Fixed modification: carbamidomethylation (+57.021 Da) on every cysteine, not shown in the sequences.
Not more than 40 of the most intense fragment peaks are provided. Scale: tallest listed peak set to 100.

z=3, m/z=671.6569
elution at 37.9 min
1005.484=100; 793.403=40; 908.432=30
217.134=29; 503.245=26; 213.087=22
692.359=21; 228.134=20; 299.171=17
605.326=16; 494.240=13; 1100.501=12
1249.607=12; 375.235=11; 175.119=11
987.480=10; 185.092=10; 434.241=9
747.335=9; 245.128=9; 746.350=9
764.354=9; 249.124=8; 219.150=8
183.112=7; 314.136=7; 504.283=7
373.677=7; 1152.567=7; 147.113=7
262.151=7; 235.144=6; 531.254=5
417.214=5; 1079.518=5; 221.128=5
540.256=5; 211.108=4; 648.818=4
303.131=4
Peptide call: INAYSNTPFPDTSTELSR
Assignment confidence: 0.99
PTMs: none; Calculated monoisotopic mass: 2011.9487 Da; Precursor error: +0.1 ppm; Share of listed intensity explained: 83%; Backbone bonds with an ion: 12 of 17; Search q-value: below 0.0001; Protein match: Uncharacterized protein (MXAN_4860, Q1D2V4); Taxon: Myxococcus xanthus; Order not shown by the fragments: I1-N2, Y4-T7, P8-F9
Matched peaks: 175.119 y1 +R | 262.151 y2 +S | 375.235 y3 +L | 504.283 y4 +E | 605.326 y5 +T | 692.359 y6 +S | 793.403 y7 +T | 908.432 y8 +D | 1005.484 y9 +P | 503.245 y9^2 | 1249.607 y11 +PF | 228.134 b2 +IN | 299.171 b3 +A | 764.354 b7 | 987.480 y9-18 | 494.240 y9-18^2 | 211.108 b2-17 | 531.254 b5-18 | 746.350 b7-18 | 747.335 b7-17 | 185.092 internal PD-28 | 213.087 internal PD | 217.134 internal PF-28 | 245.128 internal PF | 303.131 internal SNT | 314.136 internal PDT

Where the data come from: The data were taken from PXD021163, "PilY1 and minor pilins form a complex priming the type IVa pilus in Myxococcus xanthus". Taxon: Myxococcus xanthus DK 1622. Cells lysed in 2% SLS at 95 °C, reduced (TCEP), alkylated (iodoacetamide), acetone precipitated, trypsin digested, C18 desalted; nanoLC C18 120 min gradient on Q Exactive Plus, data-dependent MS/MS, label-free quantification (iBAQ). The peptides result from digestion with trypsin.